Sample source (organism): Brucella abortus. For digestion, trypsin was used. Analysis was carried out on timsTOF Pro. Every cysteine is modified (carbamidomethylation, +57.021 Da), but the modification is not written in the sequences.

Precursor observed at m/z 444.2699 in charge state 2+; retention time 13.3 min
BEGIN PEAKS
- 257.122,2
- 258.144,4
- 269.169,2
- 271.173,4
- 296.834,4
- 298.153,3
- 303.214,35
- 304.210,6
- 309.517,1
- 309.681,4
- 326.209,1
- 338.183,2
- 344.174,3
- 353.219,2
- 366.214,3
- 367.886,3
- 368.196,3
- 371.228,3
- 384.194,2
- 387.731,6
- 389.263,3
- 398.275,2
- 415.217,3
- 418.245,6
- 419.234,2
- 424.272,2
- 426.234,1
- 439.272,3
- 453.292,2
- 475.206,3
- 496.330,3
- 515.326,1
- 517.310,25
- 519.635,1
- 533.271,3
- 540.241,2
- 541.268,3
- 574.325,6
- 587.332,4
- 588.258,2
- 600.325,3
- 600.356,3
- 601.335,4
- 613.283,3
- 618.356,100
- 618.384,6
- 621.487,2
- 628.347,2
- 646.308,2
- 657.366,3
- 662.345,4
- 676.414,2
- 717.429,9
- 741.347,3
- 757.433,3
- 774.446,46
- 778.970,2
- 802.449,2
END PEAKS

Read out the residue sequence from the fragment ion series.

Precursor m/z = 444.2699, charge = 2+, neutral mass = 886.525 Da.

The y series is read from the C-terminus and starts from water plus a proton (19.018):
y2 303.214: +284.196 = a gap (could be K + R, in either order)
y3 418.245: +115.031 = D
y4 517.310: +99.065 = V
y5 618.356: +101.046 = T
y6 717.429: +99.073 = V
y7 774.446: +57.017 = G
Step from the final y ion to the whole peptide (MH+): 113.09 = L/I

These steps get as far as LGVTVD[284.196 Da], leaving the gaps open. Mass does not tell L from I, so L stands for either.

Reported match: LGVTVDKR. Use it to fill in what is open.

284.196 = KR (calculated 284.196)
Calculated mass 886.524 Da; observed 886.525 Da.

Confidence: 99%
Peak annotations: 258.144 internal GVT; 303.214 y2; 309.681 y5++; 353.219 b4-H2O; 371.228 b4; 387.731 y7++; 415.217 internal VTVD; 418.245 y3; 517.310 y4; 600.356 y5-H2O; 601.335 y5-NH3; 618.356 y5; 717.429 y6; 757.433 y7-NH3; 774.446 y7